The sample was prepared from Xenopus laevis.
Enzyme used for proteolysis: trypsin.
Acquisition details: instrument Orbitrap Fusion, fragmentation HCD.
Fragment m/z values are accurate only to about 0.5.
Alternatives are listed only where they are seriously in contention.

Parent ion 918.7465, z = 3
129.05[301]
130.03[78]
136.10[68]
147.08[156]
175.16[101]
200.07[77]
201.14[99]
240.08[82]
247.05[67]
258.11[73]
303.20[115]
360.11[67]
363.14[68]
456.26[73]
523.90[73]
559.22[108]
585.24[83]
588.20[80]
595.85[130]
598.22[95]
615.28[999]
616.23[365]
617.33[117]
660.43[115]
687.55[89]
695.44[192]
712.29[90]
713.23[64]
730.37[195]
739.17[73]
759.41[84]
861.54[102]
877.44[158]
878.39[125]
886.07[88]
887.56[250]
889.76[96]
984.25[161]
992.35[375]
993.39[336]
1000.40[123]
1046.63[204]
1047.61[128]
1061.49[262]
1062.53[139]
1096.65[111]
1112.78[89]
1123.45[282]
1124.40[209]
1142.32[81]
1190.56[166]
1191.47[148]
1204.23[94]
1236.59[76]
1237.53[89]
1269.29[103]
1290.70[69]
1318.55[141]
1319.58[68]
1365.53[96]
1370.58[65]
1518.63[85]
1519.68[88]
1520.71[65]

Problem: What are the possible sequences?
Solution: KVVEETEDMEQAELMDFDPSQQR (0.99)

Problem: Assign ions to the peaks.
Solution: 615.28 -> y5, 992.35 -> y8, 616.23 -> y5 isotope, 1123.45 -> y9, 1061.49 -> b9, 1124.40 -> y9 isotope, 730.37 -> y6, 695.44 -> b12++, 1190.56 -> b10, 877.44 -> y7, 1191.47 -> b10 isotope, 1318.55 -> b11, 1062.53 -> b9 isotope, 595.85 -> b10++, 303.20 -> y2, 175.16 -> y1, 1365.53 -> y11, 598.22 -> y5-NH3, 712.29 -> y6-H2O, 1519.68 -> b13 isotope, 1518.63 -> b13, 585.24 -> b5, 200.07 -> a2, 1236.59 -> y10, 456.26 -> b4, 1290.70 -> b22++, 1319.58 -> b11 isotope

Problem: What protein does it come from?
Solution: DnaJ homolog subfamily A member 1 (dnaja1.S, A0A974DST7), residues 352 to 374.

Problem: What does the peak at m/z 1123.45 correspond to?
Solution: It is y9 at m/z 1123.45: the last 9 residues (MDFDPSQQR), charge 1+.

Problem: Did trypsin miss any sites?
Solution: n = 1; after K1.